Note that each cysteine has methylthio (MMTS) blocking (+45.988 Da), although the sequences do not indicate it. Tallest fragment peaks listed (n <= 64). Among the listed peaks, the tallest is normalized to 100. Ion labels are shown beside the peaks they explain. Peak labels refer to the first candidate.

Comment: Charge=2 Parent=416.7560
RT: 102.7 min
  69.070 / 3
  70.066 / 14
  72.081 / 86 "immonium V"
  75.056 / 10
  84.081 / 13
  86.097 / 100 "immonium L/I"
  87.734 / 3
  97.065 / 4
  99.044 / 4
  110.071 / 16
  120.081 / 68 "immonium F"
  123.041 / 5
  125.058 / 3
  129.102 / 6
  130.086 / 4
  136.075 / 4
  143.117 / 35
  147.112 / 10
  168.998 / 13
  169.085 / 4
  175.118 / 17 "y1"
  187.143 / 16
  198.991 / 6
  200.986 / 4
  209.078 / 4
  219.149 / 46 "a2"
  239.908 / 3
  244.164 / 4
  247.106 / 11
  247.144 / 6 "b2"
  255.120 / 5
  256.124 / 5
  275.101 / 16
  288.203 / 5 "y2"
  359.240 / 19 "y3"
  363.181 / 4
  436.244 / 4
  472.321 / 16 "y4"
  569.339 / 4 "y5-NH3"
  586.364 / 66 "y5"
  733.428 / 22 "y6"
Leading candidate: VFNLALR
Certainty: very high, 99%
Modifications: none | Chemical formula: C39H65N11O9 | Bond coverage: 6 of 6 | Source protein: Poly(A) polymerase (PAP1, P29468) | Position in protein: 504-510 | Neutral mass: 831.497 Da

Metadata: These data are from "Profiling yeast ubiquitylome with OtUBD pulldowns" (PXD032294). The sample was prepared from Saccharomyces cerevisiae. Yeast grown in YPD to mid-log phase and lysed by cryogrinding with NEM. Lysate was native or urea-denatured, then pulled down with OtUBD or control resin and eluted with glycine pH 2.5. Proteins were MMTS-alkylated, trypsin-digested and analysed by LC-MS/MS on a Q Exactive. Experimental condition: material: whole cell lysate, affinity pulldown eluate; medium: YPD; time: mid-exponential phase. The proteins had been digested by trypsin. Run on Q Exactive.